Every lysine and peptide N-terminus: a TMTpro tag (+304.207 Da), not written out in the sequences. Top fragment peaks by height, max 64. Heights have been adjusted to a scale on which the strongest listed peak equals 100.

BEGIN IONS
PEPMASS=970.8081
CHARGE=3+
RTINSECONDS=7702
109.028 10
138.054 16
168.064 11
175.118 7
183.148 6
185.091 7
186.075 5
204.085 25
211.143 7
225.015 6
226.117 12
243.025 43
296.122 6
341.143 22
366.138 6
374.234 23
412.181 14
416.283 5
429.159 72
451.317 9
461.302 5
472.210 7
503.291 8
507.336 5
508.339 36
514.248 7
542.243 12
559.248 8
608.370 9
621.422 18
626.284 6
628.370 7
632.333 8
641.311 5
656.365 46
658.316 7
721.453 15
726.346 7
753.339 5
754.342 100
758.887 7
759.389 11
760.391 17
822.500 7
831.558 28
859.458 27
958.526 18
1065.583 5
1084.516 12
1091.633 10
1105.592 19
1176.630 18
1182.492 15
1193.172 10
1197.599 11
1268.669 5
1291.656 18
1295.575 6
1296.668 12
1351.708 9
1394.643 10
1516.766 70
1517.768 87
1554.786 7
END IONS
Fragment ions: y1+ +R = 175.12, y4+ +QSI = 503.29, y5+ +E = 632.33, y6+ +Q = 760.39, y7+ +V = 859.46, y8+ +V = 958.53, y9+ +F = 1105.59, y10+ +A = 1176.63, y11+ +D = 1291.66, y13+ +PQ = 1516.77, y13++ = 758.89, b1+ +S[Phospho] = 472.21, b3+ +PG = 626.28, b4+ +Q = 754.34, b8+ = 1182.49, b9+ +L = 1295.58, b10+ +V = 1394.64, b4-H3PO4+ = 656.37, b8-H3PO4+ = 1084.52, b9-H3PO4+ = 1197.60, b10-H3PO4+ = 1296.67, a4+ = 726.35, int. PS = 185.09, int. QP = 226.12, int. PQD = 341.14, int. PQDA = 412.18, int. PSED = 429.16, int. PSEDL = 542.24, int. PQDAF = 559.25, int. PSEDLV = 641.31, int. PQDAFV = 658.32, y13++ 13C = 759.39, y13+ 13C = 1517.77
Leading candidate: S[Phospho]PGQPSEDLVPQDAFVVQEQSIR
Confidence: very high
Mods: phosphorylation on S1; Precursor mass error: -3.7 ppm; Matched intensity: 66%; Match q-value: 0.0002; Order not shown by the fragments: P2-G3, P5-D8, P11-Q12, Q20-I22

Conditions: The sample: fraction: 5. Enzyme used for proteolysis: trypsin. Fragmentation method: HCD.